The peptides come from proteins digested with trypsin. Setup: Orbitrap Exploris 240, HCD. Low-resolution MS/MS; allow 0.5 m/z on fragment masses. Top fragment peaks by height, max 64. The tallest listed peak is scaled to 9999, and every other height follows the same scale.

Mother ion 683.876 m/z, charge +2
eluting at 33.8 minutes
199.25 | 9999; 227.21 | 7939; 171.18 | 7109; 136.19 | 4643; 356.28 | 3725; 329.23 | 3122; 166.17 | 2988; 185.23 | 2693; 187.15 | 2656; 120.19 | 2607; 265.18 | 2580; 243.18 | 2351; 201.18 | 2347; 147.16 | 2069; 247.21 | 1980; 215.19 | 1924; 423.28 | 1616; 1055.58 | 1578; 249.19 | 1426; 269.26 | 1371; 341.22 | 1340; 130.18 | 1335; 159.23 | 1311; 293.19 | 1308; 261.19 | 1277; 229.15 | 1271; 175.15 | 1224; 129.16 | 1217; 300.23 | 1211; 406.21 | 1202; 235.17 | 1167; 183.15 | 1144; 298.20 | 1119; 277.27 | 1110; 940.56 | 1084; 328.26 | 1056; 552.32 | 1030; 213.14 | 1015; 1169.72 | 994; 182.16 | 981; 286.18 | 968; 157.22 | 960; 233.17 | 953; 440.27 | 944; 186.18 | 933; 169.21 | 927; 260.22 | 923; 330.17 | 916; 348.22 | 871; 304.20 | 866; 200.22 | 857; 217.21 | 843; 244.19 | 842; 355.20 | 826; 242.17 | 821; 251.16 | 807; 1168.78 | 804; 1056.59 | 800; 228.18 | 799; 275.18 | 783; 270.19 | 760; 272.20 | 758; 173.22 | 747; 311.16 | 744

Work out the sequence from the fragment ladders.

Precursor m/z 683.876, charge 2+, neutral mass 1365.737 Da.

y series, read from the C-terminus, starting from water plus a proton (19.018):
y1 147.16: +128.14 = K/Q
y2 260.22: +113.06 = L/I
y3 423.28: +163.06 = Y
y4 552.32: +129.04 = E
y ion 940.56: +388.24 = an unresolved gap
y ion 1055.58: +115.02 = D
y ion 1168.78: +113.20 = L/I
What remains between the final y ion and the whole peptide (MH+)? 197.96 = a gap (could be P + T, or V + V, in either order)

So far the sequence reads <197.96>LD<388.24>EYL(K/Q), with masses in place of the unread parts. L stands for leucine or isoleucine, which have the same mass.

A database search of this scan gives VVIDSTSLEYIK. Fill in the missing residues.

197.96 Da is VV, whose residues add up to 198.137.
388.24 Da is STSL, whose residues add up to 388.196.
Peptide mass: 1365.739 Da (calculated).

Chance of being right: 0.99
Labelled peaks:
  147.16 y1+
  260.22 y2+
  423.28 y3+
  552.32 y4+
  940.56 y8+
  1055.58 y9+
  1168.78 y10+
  199.25 b2+
  129.16 y1-H2O+
  130.18 y1-NH3+
  242.17 y2-H2O+
  243.18 y2-NH3+
  406.21 y3-NH3+
  171.18 a2+
  136.19 immonium Y
  1056.59 y9+ iso1